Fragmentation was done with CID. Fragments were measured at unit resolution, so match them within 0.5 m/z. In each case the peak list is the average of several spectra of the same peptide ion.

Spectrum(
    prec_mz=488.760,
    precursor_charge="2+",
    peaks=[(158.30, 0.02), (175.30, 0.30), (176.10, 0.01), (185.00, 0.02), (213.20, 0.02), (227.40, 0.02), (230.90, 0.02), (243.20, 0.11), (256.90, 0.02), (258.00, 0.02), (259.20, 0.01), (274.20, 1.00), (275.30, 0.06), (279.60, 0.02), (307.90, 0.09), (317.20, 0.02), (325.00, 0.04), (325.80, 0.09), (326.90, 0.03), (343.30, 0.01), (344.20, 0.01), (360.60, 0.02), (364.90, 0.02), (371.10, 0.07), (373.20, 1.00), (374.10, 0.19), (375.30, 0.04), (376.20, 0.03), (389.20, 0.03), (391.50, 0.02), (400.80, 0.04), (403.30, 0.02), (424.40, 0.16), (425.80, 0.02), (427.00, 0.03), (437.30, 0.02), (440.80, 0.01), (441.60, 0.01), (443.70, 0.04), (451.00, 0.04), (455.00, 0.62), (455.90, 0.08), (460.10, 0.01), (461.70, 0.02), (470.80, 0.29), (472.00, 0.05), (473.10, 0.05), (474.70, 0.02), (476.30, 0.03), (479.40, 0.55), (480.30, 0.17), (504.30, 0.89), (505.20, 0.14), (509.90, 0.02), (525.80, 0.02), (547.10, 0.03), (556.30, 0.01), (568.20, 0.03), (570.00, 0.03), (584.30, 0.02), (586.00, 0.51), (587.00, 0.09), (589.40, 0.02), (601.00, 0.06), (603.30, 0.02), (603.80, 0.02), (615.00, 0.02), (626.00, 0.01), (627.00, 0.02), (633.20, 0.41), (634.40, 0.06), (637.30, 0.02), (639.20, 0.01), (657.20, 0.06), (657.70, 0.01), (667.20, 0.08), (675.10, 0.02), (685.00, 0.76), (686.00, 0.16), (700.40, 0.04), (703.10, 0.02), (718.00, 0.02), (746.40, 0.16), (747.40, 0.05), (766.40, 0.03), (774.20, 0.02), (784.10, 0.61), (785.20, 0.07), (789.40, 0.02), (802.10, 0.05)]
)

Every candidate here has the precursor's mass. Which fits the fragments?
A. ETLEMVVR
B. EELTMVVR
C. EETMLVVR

A = ETLEMVVR.

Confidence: firm, 99%
Labelled peaks: y1+ (175.30) | y2+ (274.20) | y3+ (373.20) | y3+ iso1 (374.10) | y7++ (424.40) | p-H2O++ (479.40) | y4+ (504.30) | y4+ iso1 (505.20) | y5+ (633.20) | y6+ (746.40) | y6+ iso1 (747.40)